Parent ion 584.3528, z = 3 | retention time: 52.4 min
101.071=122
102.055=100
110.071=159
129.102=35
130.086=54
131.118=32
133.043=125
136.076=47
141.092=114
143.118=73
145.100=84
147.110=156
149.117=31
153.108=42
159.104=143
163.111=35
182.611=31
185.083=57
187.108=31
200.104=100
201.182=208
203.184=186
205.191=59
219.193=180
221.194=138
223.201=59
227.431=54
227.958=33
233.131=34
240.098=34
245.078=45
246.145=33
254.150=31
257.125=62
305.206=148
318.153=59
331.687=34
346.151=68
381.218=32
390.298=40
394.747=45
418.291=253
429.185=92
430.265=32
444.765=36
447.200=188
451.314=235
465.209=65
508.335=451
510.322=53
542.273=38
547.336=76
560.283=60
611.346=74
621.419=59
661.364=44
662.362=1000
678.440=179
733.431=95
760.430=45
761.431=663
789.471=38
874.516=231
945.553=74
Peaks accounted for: y1 +K(itraq8) 451.314 | y2 +G 508.335 | y3 +I 621.419 | y4 +G 678.440 | b1 +(itraq8)-I 418.291 | b2 +E 547.336 | b3 +D 662.362 | b4 +V 761.431 | b5 +I 874.516 | b6 +A 945.553 | y5-NH3 789.471 | a1 390.298 | a4 733.431 | int(AQG) 257.125 | imm. Q 101.071 | imm. E 102.055
Call: (itraq8)-IEDVIAQGIGK(itraq8)
Certainty: 99%
Calculated monoisotopic mass: 1750.0450 Da
Mass error: -4.8 ppm
Intensity explained: 51%
Cleavages seen: 10 of 10
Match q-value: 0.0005
Order not shown by the fragments: none

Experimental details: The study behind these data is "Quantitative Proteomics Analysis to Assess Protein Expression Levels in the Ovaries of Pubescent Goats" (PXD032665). The sample analysed here came from Capra hircus. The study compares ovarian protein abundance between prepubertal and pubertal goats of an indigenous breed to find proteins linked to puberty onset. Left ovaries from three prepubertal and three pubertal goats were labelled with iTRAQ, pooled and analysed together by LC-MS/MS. Experimental condition: strain: Anhui white goat; material: ovary; itraq mix: prepubertal and pubertal ovaries. The peptides come from proteins digested with trypsin. MS/MS acquired on Q Exactive HF.